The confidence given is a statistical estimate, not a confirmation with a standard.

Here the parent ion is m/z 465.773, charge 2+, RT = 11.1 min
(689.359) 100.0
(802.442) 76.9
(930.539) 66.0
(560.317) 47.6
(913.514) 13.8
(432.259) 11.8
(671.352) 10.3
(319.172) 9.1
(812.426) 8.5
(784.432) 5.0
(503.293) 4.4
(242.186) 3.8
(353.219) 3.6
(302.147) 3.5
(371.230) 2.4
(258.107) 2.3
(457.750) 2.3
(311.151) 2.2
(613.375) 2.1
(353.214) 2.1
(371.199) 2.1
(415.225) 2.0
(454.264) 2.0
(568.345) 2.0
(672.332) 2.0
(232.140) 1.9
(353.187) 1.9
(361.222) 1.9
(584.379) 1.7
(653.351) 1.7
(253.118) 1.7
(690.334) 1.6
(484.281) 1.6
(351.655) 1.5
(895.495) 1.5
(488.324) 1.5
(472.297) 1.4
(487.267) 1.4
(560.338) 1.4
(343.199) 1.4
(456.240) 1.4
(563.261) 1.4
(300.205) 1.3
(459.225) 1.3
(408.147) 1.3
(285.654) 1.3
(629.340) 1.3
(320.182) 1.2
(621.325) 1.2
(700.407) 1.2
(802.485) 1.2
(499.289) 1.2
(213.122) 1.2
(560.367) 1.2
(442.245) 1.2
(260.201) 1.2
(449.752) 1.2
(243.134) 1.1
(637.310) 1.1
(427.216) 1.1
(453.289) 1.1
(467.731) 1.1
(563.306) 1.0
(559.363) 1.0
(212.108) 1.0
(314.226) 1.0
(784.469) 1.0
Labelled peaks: 232.140 y2 +GR | 319.172 y3 +S | 432.259 y4 +I | 503.293 y5 +A | 560.317 y6 +G | 689.359 y7 +E | 802.442 y8 +L | 242.186 b2 +KL | 371.230 b3 +E | 499.289 b5 +GA | 302.147 y3-17 | 415.225 y4-17 | 671.352 y7-18 | 672.332 y7-17 | 784.432 y8-18 | 353.219 b3-18 | 930.539 p | 243.134 internal LE | 258.107 internal EGA
Plausible peptides:
  KLEGAISGR | confident
Modified residues: none
Chemical formula: C39H71N13O13
Explained intensity: 80%
Protein match: 1-(5-phosphoribosyl)-5-[(5-phosphoribosylamino)methylideneamino] imidazole-4-carboxamide isomerase (hisA, Q57AH4)
Location: 215-223
Observed mass: 929.531 Da

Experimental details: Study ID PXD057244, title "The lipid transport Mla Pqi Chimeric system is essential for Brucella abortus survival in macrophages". Source organism: Brucella abortus. Enzyme used for proteolysis: trypsin. The instrument used was timsTOF Pro.